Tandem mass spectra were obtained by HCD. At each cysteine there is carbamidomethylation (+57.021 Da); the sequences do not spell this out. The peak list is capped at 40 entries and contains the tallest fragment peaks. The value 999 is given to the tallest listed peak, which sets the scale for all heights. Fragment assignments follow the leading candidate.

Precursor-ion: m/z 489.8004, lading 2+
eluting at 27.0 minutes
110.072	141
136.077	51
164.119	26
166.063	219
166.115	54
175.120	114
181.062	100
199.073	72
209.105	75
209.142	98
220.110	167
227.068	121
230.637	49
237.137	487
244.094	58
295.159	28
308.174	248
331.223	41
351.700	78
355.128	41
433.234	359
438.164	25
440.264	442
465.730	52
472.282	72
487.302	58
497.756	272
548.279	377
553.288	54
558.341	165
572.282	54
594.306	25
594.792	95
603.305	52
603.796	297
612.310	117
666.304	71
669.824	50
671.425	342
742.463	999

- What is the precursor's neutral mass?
  A neutral mass of 977.586 Da follows from (m/z − 1.00728) × 2.

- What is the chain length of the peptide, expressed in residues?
  A total of 9 residues.

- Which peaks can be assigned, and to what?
  175.120	y(1)
487.302	y(4)
558.341	y(5)
671.425	y(6)
742.463	y(7)
440.264	y(8)^2
237.137	b(2)
308.174	b(3)
209.142	a(2)
209.105	int HA
110.072	H immonium

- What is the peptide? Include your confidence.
  * VHALAIQAR, 0.99